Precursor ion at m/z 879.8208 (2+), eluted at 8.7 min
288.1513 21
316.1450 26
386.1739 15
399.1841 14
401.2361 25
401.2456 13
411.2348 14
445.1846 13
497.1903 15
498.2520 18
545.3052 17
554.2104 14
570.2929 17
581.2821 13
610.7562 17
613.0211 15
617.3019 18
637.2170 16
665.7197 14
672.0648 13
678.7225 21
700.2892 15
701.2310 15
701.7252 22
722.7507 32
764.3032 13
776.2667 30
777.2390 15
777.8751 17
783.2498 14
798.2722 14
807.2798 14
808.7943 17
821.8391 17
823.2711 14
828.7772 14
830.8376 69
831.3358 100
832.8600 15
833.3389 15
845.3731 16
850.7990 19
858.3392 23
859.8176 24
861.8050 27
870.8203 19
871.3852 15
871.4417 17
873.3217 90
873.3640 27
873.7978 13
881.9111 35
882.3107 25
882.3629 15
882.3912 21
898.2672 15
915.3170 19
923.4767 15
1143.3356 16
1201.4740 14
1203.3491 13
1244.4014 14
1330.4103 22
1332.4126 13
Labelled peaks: y6 (783.2498), y7 (898.2672), y11 (1330.4103), y11^2+ (665.7197), y14^2+ (823.2711), b3 (316.1450), b6 (617.3019), y8-98 (915.3170), b5-18 (498.2520), a3 (288.1513), parent-98^2+ (830.8376), parent-18^2+ (870.8203), parent-98^2+ M+1 (831.3358)
Candidate peptides:
* LSDLSTEDDDS[+79.9663]GHC[+57.0215]K, probability 65%

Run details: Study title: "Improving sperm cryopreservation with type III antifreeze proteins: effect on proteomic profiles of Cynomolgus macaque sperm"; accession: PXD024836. Conditions of this sample: organism: Macaca fascicularis; material: sperm. The digestion used trypsin. Measured on timsTOF Pro.